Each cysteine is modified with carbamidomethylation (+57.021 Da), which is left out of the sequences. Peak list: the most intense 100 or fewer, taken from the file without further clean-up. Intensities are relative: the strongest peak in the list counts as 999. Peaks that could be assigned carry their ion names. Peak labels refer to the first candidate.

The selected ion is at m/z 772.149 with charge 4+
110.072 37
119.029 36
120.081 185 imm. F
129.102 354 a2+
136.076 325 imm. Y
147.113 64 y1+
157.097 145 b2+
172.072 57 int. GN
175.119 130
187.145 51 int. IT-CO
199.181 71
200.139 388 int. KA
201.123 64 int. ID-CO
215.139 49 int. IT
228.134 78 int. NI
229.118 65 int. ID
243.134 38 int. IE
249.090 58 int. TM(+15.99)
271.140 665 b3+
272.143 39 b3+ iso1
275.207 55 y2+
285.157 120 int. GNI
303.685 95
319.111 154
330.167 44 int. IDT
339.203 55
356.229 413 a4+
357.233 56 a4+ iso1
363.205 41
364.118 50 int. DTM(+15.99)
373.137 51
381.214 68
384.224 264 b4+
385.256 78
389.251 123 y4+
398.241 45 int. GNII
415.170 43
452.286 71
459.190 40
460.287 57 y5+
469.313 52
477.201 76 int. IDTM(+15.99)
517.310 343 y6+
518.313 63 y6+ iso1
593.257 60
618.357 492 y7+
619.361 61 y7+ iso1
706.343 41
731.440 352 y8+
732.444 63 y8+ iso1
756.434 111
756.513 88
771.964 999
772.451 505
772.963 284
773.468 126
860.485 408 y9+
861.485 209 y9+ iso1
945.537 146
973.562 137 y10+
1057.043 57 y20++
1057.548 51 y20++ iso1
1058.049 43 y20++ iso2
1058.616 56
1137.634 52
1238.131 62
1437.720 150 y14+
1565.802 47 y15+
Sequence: VGNIIDTM(+15.99)ITDAFLKADDYIEITGAGGKK - 0.99
Formula: C136H221N33O46S
Calculated mass: 3084.5689 Da
Explained intensity: 64%
From protein: Deoxynucleoside triphosphate triphosphohydrolase SAMHD1 (SAMHD1, Q9Y3Z3)
Organism: Homo sapiens
Precursor neutral mass: 3084.567 Da
Order not fixed by the main ion series: V1-G2, I5-I9, T10-L14, A16-Y19

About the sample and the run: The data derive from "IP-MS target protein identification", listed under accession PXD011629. Sample details: material: SDS-PAGE gel band of immunoprecipitate; treatment: immunoprecipitation with monoclonal antibody; extract: antibody pull-down, in-gel digest. Digestion was done with trypsin. These are HCD spectra.